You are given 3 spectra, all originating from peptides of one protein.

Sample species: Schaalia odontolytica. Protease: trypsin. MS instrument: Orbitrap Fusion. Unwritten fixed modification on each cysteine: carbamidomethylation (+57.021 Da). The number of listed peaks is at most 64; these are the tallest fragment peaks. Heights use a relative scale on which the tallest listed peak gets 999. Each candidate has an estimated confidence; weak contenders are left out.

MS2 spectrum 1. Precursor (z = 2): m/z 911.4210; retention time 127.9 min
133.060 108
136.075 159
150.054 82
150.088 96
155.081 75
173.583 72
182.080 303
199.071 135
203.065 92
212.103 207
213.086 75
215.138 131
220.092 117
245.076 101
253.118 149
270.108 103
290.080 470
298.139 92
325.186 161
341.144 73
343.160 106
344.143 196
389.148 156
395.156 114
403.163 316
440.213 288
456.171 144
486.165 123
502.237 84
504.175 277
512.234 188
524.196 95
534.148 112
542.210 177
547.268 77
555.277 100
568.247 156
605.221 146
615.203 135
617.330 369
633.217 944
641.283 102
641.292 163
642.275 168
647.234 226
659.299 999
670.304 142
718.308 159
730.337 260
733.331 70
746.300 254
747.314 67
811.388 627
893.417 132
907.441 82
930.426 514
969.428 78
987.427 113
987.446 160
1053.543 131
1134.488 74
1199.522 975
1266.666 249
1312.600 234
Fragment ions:
182.080 → y1
253.118 → y2
215.138 → b2
555.277 → b6
670.304 → b7
930.426 → b9
987.446 → b10
1199.522 → b12
1312.600 → b13
1134.488 → y11-H2O
969.428 → b10-H2O
270.108 → int. GPD
341.144 → int. GPAD
136.075 → immonium Y
Interpretation: TIGPADDPYGPDLEAGAY 90%

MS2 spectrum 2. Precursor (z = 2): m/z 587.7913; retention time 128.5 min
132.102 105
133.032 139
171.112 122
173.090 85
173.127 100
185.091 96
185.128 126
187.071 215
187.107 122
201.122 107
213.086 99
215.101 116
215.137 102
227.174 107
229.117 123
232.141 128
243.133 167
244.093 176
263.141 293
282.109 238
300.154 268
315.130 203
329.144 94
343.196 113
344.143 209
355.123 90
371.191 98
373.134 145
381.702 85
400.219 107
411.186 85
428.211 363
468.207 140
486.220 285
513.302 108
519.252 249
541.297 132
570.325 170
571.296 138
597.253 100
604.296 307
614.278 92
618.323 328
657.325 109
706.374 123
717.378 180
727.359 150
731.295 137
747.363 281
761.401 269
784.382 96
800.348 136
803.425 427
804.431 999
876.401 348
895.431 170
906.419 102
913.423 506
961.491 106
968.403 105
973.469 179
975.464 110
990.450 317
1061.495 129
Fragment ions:
232.141 → y2
519.252 → y5
618.323 → y6
747.363 → y7
876.401 → y8
990.450 → y9
1061.495 → y10
185.128 → b2
428.211 → b4
411.186 → b4-NH3
400.219 → a4
244.093 → int. ADG
315.130 → int. ANE
355.123 → int. NEE-H2O
373.134 → int. NEE
Interpretation: LANEEVTADGR 99%

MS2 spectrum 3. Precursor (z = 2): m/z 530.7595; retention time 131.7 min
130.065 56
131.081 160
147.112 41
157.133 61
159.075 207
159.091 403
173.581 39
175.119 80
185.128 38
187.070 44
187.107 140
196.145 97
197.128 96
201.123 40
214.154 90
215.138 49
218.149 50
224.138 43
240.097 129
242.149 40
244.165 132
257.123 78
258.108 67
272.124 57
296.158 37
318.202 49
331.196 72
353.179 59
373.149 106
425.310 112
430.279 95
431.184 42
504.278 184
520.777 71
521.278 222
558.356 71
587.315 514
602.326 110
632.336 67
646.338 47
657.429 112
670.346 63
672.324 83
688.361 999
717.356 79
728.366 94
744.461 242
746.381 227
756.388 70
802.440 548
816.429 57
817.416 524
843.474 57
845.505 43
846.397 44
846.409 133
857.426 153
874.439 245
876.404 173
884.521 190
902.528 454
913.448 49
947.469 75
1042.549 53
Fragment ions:
147.112 → y1
244.165 → y2
331.196 → y3
587.315 → y7
688.361 → y8
874.439 → y9
187.070 → b2
373.149 → b3
670.346 → y8-H2O
159.075 → a2
257.123 → int. GGAA
159.091 → immonium W
Interpretation: DAWTGGAASPK 99%

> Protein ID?
Leucine--tRNA ligase (leuS, A0A2I1I0P5).

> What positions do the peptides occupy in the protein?
LANEEVTADGR (240-250), DAWTGGAASPK (374-384), TIGPADDPYGPDLEAGAY (468-485).

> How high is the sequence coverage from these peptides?
The peptides cover 40 of the 976 residues, i.e. 4%.